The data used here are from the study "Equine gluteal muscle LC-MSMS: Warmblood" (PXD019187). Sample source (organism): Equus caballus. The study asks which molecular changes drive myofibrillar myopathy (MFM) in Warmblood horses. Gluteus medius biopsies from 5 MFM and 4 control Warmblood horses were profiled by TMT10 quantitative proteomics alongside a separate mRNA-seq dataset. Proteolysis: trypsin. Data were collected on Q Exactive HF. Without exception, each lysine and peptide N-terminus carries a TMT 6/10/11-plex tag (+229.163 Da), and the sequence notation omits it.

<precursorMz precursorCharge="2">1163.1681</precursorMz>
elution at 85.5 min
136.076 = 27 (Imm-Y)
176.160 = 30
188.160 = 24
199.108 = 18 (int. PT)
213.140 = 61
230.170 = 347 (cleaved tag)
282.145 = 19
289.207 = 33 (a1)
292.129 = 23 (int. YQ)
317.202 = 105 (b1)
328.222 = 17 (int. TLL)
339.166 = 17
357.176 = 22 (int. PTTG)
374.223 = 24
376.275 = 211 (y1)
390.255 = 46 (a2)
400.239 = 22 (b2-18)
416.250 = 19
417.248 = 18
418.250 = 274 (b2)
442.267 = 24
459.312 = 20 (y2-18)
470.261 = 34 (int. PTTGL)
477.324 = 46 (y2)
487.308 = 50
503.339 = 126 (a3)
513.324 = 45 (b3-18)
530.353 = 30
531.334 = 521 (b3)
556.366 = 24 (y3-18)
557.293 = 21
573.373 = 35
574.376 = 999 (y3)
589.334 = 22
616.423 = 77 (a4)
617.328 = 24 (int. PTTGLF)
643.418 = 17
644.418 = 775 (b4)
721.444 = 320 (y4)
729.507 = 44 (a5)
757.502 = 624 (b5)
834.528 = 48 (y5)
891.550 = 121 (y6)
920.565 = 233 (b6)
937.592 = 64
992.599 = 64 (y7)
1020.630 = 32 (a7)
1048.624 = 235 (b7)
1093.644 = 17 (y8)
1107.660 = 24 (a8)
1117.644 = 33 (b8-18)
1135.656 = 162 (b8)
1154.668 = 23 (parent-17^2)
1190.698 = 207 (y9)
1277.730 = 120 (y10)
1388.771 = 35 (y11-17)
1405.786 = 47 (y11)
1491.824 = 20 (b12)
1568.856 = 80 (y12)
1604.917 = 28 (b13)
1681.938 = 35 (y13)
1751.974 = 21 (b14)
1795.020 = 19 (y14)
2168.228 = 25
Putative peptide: STLLLYQSPTTGLFPTK [99%]
Molecular formula: C103[13C]8H179N21[15N]2O30 | Calculated monoisotopic mass: 2324.3397 Da | Error: -7.8 ppm | Cleavages seen: 16 of 16 | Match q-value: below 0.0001